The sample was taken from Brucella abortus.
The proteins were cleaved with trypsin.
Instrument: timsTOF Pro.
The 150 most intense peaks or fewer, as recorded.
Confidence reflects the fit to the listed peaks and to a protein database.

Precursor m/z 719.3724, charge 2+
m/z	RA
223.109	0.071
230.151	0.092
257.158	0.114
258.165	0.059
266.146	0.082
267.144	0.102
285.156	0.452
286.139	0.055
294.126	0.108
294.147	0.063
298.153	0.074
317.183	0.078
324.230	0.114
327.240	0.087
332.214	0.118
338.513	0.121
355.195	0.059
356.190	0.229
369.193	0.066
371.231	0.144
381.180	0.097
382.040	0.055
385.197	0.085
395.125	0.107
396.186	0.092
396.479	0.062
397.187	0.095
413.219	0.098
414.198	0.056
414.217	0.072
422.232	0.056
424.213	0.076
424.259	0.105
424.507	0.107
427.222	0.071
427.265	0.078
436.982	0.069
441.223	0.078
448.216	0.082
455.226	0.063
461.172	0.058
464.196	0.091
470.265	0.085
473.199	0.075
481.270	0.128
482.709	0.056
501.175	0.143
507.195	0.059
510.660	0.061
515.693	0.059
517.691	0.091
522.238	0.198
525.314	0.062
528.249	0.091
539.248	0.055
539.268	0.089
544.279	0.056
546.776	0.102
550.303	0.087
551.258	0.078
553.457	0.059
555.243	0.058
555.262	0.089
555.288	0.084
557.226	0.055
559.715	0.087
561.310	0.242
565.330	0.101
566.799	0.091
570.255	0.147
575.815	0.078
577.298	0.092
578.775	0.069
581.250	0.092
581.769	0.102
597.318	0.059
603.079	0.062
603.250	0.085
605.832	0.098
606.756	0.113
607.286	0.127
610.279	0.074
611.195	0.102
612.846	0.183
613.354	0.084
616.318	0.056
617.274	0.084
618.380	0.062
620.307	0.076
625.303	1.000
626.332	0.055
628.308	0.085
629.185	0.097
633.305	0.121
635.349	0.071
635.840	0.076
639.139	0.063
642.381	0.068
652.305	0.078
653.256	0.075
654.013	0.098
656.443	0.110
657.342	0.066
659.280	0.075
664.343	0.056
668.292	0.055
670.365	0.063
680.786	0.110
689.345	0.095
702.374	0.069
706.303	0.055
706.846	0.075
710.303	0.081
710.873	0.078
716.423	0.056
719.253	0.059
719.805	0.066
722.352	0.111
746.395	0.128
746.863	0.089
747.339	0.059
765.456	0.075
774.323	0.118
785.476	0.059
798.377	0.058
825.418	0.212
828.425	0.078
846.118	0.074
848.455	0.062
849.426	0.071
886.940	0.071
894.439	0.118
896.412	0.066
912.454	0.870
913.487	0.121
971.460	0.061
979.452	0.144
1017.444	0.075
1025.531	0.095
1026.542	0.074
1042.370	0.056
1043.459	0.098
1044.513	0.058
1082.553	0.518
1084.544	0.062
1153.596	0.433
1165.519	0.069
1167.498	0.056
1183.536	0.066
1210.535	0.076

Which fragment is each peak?
* 294.147 = y2 +M[+15.9949]K
* 381.180 = y3 +S
* 528.249 = y4 +F
* 625.303 = y5 +P
* 825.418 = y7 +SL
* 912.454 = y8 +S
* 1025.531 = y9 +I
* 1082.553 = y10 +G
* 1153.596 = y11 +A
* 577.298 = y11^2
* 285.156 = b3 +NGL
* 356.190 = b4 +A
* 413.219 = b5 +G
* 230.151 = y2-CH4SO
* 317.183 = y3-CH4SO
* 607.286 = y5-H2O
* 848.455 = y8-CH4SO
* 894.439 = y8-H2O
* 448.216 = y8-NH3^2
* 267.144 = b3-H2O
* 396.186 = b5-NH3
* 257.158 = a3
* 1026.542 = y9 13C

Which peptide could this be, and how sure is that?
NGLAGISSLPFSM[+15.9949]K 0.99

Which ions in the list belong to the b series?
b3, b4 and b5.

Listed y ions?
y2, y3, y4, y5, y7, y8, y9, y10 and y11.